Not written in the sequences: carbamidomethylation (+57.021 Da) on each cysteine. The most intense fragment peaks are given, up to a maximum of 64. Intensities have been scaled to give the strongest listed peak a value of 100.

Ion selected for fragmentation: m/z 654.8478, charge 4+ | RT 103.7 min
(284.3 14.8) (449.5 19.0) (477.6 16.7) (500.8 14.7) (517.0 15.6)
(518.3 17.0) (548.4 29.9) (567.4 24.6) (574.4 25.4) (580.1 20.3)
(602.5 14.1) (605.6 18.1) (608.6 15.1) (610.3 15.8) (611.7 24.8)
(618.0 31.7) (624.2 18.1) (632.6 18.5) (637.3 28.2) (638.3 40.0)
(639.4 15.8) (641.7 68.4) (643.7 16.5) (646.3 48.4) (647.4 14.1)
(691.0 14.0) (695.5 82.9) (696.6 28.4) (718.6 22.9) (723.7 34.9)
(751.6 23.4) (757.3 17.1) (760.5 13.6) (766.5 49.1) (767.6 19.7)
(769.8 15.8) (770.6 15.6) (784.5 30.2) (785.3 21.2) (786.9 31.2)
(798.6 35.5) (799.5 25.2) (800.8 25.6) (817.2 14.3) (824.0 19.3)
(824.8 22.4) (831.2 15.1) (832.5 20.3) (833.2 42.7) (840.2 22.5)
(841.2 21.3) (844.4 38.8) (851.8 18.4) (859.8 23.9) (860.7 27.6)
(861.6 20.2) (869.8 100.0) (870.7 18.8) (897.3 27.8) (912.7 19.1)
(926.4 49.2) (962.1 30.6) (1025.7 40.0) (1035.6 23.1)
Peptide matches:
1. IKPGDTIVEPTSGNTGIGLAFVCAAK | high
Chemical formula: C115H190N30O37S | Monoisotopic mass: 2615.3629 Da | Error: -0.3 ppm | Bonds covered: 7 of 25 | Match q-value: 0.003 | Protein match: Cysteine synthase (cysK, P63870) | Protein positions: 63-88 | Observed mass: 2615.362 Da
Annotated peaks: y4 = 449.5 | b9(2+) = 477.6 | y5 = 548.4 | y6 = 695.5 | y6 iso1 = 696.6 | y7 = 766.5 | y7 iso1 = 767.6 | b18(2+) = 869.8 | y18(2+) = 897.3 | b19(2+) = 926.4

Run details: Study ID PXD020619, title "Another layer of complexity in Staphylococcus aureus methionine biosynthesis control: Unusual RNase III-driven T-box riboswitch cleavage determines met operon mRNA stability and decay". The sample derives from Staphylococcus aureus subsp. aureus str. Newman. Digestion protease: trypsin. Fragmentation technique: CID. Fragment m/z values are accurate only to about 0.5.